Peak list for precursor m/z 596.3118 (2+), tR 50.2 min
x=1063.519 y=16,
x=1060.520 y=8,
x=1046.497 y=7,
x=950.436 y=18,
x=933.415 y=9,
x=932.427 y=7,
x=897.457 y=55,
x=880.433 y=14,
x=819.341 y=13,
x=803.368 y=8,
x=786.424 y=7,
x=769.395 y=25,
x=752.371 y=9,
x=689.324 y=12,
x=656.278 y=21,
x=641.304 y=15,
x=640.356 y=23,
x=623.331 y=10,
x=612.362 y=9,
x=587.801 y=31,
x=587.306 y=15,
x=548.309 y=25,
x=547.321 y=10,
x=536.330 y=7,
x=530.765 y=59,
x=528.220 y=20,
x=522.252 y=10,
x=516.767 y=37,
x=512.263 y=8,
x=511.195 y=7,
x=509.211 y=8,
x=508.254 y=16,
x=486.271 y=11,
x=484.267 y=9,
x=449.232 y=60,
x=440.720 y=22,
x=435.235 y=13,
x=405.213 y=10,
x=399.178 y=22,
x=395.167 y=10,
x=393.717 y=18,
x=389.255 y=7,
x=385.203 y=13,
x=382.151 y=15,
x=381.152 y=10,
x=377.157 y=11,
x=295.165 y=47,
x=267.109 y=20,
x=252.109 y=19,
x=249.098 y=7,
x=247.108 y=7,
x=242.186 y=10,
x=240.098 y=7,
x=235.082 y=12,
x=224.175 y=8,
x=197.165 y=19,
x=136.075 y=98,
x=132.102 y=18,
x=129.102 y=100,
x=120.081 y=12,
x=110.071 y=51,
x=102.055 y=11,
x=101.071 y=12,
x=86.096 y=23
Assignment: KLFNHEQYL
Conf.: high, 99%
PTMs: none
Monoisotopic mass: 1190.6084 Da
Precursor error: +0.5 ppm
Intensity explained: 71%
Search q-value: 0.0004
From protein: Zinc finger protein 611 (ZNF611, Q8N823)
Neutral mass: 1190.609 Da
Matched peaks:
imm(Y) 136.08
b7++ 449.23
b8++ 530.77
b7+ 897.46
imm(H) 110.07
y2+ 295.17
parent-NH3++ 587.80
b6+ 769.40
b5+ 640.36
imm(L/I) 86.10
internal-FNH 399.18
b7-NH3++ 440.72
internal-HE 267.11
internal-FNHE 528.22
internal-NH 252.11
y7+ 950.44
y1+ 132.10
y8+ 1063.52
parent-H2O++ 587.31
b7-NH3+ 880.43
b6++ 385.20
y5+ 689.32
imm(F) 120.08
imm(Q) 101.07
b4-NH3+ 486.27
internal-HEQ-H2O 377.16
imm(E) 102.06
b5-NH3+ 623.33
y3-H2O+ 405.21
b2+ 242.19
internal-HEQ 395.17
b8-NH3++ 522.25
internal-NHE 381.15
y7-NH3+ 933.42
a5+ 612.36
b6-NH3+ 752.37
internal-LFNH 512.26
y6+ 803.37
internal-NHEQ 509.21
b2-H2O+ 224.18
b8+ 1060.52
internal-HE-H2O 249.10
b3+ 389.26
y7-H2O+ 932.43
y8-NH3+ 1046.50

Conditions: Sample origin: Homo sapiens. The sample: run type: fraction series; strain: SK-N-MC expressing HLA-A*02:01; material: cells; health: Ewing sarcoma; treatment: interferon gamma; dose: 100 IU/mL; time: 24 h; extract: HLA class I peptides (bb7.2 immunoprecipitation); fraction: 10. No protease digestion was performed before the peptides were measured. Tandem mass spectra were obtained on Orbitrap Fusion by means of HCD fragmentation.